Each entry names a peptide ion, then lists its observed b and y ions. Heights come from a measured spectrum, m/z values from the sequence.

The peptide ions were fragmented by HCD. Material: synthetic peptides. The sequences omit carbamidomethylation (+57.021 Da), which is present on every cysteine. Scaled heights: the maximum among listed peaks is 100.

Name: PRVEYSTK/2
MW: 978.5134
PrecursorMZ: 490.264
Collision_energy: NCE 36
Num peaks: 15
147.113 92 y1
241.640 10 b4++
248.160 39 y2
254.161 33 b2
323.171 7 b5++
335.193 15 y3
353.230 5 b3
482.272 100 b4
498.256 7 y4
627.298 5 y5
645.336 58 b5
726.367 8 y6
732.367 56 b6
833.415 15 b7
882.468 2 y7

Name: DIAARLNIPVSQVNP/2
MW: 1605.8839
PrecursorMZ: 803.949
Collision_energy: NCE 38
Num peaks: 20
116.071 26 y1
229.118 10 b2
230.114 17 y2
300.155 5 b3
371.193 2 b4
377.714 4 b7++
434.256 8 b8++
482.782 12 b9++
527.294 6 b5
640.378 6 b6
740.394 3 y7
754.421 47 b7
867.505 100 b8
964.557 3 b9
1063.626 23 b10
1150.658 14 b11
1278.716 21 b12
1377.785 7 b13
1378.780 4 y13
1491.828 5 b14

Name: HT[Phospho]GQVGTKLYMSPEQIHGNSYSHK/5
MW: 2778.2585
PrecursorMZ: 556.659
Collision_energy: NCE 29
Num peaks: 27
147.113 8 y1
284.172 7 y2
319.080 7 b2
371.204 6 y3
465.215 16 y8++
466.225 46 y12+++
495.236 5 y13+++
501.742 23 b9++
504.160 33 b4
521.757 6 y9++
583.274 52 b10++
585.786 16 y10++
593.270 3 y15+++
603.229 18 b5
621.299 3 y5
648.794 10 b11++
650.307 23 y11++
660.250 4 b6
692.310 10 b12++
698.834 100 y12++
742.350 24 y13++
761.298 11 b7
792.363 33 y7
807.870 5 y14++
889.393 10 b8
929.422 29 y8
1042.506 7 y9

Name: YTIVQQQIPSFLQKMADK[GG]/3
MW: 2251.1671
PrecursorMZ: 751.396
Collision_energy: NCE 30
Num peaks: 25
261.156 31 y1
265.118 37 b2
376.183 20 y2
378.202 17 b3
447.220 10 y3
474.253 4 y7++
477.271 17 b4
578.260 8 y4
605.329 14 b5
639.829 67 y10++
696.371 14 y11++
706.355 29 y5
733.388 17 b6
824.430 5 y13++
834.414 23 y6
861.446 32 b7
888.459 8 y14++
903.485 17 b15++
937.993 8 y15++
947.498 19 y7
974.531 15 b8
994.535 6 y16++
1094.566 8 y8
1181.598 13 y9
1278.651 100 y10

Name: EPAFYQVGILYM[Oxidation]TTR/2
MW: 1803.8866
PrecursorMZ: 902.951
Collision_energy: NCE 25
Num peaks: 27
175.119 3 y1
227.103 2 b2
276.167 3 y2
298.140 4 b3
377.214 7 y3
445.208 9 b4
524.250 10 y4
599.318 2 y10++
608.271 8 b5
680.850 4 y11++
687.313 24 y5
736.330 9 b6
754.384 2 y12++
789.903 1 y13++
800.397 38 y6
835.398 14 b7
838.429 6 y14++
892.420 2 b8
913.481 12 y7
970.503 100 y8
1005.504 3 b9
1069.571 43 y9
1118.588 3 b10
1197.630 38 y10
1360.693 27 y11
1507.761 7 y12
1578.798 3 y13

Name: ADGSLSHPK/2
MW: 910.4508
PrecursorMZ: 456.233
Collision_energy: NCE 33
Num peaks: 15
147.113 29 y1
187.071 48 b2
244.093 10 b3
244.166 100 y2
291.174 3 y5++
331.125 3 b4
334.690 3 y6++
363.201 14 y7++
381.224 19 y3
420.714 9 y8++
468.257 48 y4
581.341 38 y5
668.373 29 y6
725.394 66 y7
840.421 30 y8

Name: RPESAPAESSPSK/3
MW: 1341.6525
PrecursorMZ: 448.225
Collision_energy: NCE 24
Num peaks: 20
147.113 1 y1
234.145 2 y2
254.161 2 b2
271.140 4 b5++
319.666 18 b6++
331.198 11 y3
355.185 3 b7++
383.204 2 b3
401.701 78 y8++
418.230 6 y4
419.706 4 b8++
437.219 1 y9++
470.236 12 b4
505.262 24 y5
541.273 100 b5
634.304 30 y6
705.341 25 y7
709.363 19 b7
802.394 18 y8
838.405 3 b8

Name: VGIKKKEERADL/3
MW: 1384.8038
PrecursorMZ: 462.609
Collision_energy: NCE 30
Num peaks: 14
132.102 1 y1
157.097 4 b2
327.737 4 b6++
430.727 3 y7++
474.267 2 y4
494.775 8 y8++
558.822 23 y9++
603.310 5 y5
615.364 16 y10++
627.862 3 b11++
643.875 100 y11++
732.352 7 y6
860.447 8 y7
988.542 5 y8

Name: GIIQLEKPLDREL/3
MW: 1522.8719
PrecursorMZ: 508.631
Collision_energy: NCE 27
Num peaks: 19
132.102 30 y1
171.113 26 b2
284.197 11 b3
371.708 30 y6++
412.255 13 b4
417.246 13 y3
435.756 15 y7++
500.277 17 y8++
525.340 4 b5
532.273 7 y4
556.819 63 y9++
620.848 100 y10++
645.357 22 y5
654.382 4 b6
677.390 48 y11++
742.409 63 y6
870.504 9 y7
999.547 9 y8
1112.631 4 y9

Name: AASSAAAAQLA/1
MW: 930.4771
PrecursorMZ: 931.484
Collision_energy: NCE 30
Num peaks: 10
143.081 9 b2
230.114 14 b3
317.146 14 b4
388.183 56 b5
402.235 9 y4
459.220 85 b6
530.257 100 b7
601.294 60 b8
729.353 40 b9
842.437 27 b10

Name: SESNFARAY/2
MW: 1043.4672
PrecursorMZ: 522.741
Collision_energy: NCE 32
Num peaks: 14
182.081 8 y1
217.082 41 b2
253.118 4 y2
304.114 4 b3
409.219 13 y3
418.157 1 b4
480.257 38 y4
565.225 2 b5
627.325 35 y5
741.368 26 y6
792.363 4 b7
828.400 100 y7
863.401 1 b8
957.442 1 y8